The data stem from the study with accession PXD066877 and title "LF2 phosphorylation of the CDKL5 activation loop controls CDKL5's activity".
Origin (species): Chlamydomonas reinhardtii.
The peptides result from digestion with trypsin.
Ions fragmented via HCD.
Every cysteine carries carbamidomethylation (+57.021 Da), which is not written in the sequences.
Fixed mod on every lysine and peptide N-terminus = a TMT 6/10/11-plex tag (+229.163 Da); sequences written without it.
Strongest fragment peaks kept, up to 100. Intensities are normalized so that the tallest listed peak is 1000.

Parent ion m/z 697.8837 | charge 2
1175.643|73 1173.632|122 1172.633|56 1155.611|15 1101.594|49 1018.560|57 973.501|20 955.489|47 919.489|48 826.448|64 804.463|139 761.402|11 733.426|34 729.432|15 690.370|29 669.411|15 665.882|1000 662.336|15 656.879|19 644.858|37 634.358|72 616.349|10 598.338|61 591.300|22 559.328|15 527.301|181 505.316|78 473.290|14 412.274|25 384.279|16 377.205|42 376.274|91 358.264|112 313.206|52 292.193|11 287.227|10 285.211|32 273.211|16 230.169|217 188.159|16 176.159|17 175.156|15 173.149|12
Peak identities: cleaved tag at 230.169; y1-H2O at 358.264; y1 at 376.274; b1 at 377.205; b2-CH4SO at 412.274; y2 at 505.316; b3-CH4SO at 527.301; b3 at 591.300; b4-CH4SO at 598.338; y3-H2O at 616.349; y3 at 634.358; b4 at 662.336; precursor-CH4SO^2 at 665.882; y4 at 733.426; b5 at 761.402; y5 at 804.463; b6-CH4SO at 826.448; y6 at 919.489; b7-CH4SO at 955.489; y7 at 1018.560
Possible peptides:
#1 M(ox)VDAVEEK [99%]
PTMs: oxidation on M1 | Elemental formula: C54[13C]8H105N11[15N]2O20S | Calculated monoisotopic mass: 1393.7529 Da | Precursor mass error: -0.0 ppm | Share of listed intensity explained: 77% | Bond coverage: 7 of 7 | Protein match: Uncharacterized protein (CHLRE_04g224250v5, A0A2K3DUG8) | Stretches of unproven order: none